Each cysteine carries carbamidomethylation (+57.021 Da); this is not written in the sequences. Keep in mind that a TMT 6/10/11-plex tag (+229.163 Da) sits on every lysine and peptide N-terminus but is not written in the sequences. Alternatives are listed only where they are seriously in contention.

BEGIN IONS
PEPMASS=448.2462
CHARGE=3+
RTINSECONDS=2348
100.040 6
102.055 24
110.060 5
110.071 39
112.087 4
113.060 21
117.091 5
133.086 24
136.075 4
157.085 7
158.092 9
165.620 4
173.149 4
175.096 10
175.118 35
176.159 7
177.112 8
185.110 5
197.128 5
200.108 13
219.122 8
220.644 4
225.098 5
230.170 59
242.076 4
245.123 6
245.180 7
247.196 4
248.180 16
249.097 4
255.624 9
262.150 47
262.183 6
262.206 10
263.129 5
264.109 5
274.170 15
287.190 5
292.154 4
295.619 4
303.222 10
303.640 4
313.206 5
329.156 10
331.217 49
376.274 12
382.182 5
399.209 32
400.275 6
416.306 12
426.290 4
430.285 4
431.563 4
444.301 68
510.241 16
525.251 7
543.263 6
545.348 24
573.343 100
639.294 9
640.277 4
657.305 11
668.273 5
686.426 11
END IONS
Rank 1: no confident match
Measured neutral mass: 1341.717 Da

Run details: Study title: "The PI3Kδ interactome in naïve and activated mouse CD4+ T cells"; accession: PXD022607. Taxonomy: Mus musculus. The sample: material: CD4+ T cell blasts; extract: streptavidin affinity purification; mixed: p110δ-AviTag vs control pull-down, unstimulated vs TCR-stimulated. The proteins had been digested by trypsin. Note that the data were acquired on Q Exactive Plus with HCD fragmentation.